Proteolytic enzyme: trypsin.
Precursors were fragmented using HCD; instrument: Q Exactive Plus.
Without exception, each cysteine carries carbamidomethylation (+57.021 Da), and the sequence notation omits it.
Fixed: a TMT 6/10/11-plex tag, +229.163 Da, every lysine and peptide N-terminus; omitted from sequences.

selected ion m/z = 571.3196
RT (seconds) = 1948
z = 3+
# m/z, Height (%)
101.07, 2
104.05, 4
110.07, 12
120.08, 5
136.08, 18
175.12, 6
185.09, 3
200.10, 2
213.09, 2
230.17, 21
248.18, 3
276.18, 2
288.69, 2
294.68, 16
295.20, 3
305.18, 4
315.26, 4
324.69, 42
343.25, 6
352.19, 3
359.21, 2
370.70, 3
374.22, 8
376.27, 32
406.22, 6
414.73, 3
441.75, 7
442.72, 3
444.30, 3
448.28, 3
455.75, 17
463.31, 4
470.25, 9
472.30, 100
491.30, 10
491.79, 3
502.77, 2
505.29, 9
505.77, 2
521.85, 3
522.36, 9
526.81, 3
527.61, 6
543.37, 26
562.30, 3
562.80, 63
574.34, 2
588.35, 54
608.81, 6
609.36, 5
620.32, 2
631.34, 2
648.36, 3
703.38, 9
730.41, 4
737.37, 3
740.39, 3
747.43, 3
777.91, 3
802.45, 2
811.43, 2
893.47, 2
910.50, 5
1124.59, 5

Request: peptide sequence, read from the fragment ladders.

The precursor is at m/z 571.3196, its charge is 3+, and its neutral mass is 1710.937 Da.

From a start of water plus a proton (19.018), the y ions read from the C-terminal end:
y1 376.27: +357.25 = K(+229.16)
y2 491.30: +115.03 = D
y3 588.35: +97.05 = P
y4 703.38: +115.03 = D
y5 802.45: +99.07 = V
Step from the final y ion to the whole peptide (MH+): 909.49 = an unread stretch

b series, read from the N-terminus, beginning at a proton (1.007):
b? 648.36: +647.35 = an unread stretch
b? 747.43: +99.07 = V
b? 910.50: +163.07 = Y
b? 1124.59: +214.09 = a gap that could be D + V
Subtract the last b ion from the whole peptide (MH+, less water): 569.34 = an unread stretch

So far the sequence reads <647.35>VYVDPDK, with masses in place of the unread parts.

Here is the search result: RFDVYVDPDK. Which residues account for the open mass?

647.35: [TMT6plex]-RFD, 647.359 by calculation
Total: 1710.935 Da calculated, 1710.937 Da from the precursor.

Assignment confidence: near certain, 99%
Peak labels: 376.27 is y1, 491.30 is y2, 588.35 is y3, 294.68 is y3^2, 703.38 is y4, 352.19 is y4^2, 802.45 is y5, 648.36 is b3, 324.69 is b3^2, 747.43 is b4, 374.22 is b4^2, 910.50 is b5, 455.75 is b5^2, 505.29 is b6^2, 1124.59 is b7, 562.80 is b7^2, 631.34 is b3-NH3, 730.41 is b4-NH3, 893.47 is b5-NH3, 185.09 is int(DP-CO), 213.09 is int(DP), 120.08 is imm F, 136.08 is imm Y, 230.17 is cleaved tag